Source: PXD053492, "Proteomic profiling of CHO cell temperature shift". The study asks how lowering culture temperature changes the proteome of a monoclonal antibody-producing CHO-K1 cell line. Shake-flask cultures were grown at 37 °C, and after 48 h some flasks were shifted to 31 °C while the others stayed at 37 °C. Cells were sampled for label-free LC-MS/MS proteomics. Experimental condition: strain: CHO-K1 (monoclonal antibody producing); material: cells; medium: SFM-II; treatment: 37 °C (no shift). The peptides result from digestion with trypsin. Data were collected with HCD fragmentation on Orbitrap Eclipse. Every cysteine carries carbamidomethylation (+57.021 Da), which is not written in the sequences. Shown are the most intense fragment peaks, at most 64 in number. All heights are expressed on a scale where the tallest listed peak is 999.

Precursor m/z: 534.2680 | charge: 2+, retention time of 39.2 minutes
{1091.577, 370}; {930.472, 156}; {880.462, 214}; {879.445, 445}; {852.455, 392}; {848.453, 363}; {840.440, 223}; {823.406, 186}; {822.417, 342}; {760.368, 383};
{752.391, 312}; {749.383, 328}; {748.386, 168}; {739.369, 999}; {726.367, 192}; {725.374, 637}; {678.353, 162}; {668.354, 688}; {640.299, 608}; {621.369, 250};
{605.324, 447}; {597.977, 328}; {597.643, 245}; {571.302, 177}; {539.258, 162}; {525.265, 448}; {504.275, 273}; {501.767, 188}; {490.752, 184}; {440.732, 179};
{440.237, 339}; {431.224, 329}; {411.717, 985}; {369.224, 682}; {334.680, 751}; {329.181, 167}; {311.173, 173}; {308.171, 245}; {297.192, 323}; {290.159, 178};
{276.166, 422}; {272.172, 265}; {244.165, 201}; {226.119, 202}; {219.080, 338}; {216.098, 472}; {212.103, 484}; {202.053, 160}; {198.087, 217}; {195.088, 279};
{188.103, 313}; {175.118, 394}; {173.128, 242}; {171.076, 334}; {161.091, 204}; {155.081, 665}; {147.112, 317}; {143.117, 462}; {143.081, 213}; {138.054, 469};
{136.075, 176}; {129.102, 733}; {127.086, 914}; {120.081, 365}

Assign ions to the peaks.
161.091 a2 | 171.076 b2-H2O | 175.118 y1 | 212.103 int(GPG) | 272.172 y2 | 334.680 y6²⁺ | 369.224 y3 | 411.717 y8²⁺ | 490.752 y10²⁺ | 525.265 precursor-H2O²⁺ | 571.302 y5 | 668.354 y6 | 725.374 y7 | 879.445 y9

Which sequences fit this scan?
STGPGPMAPPR
Confidence: 99%
Competing matches: none in contention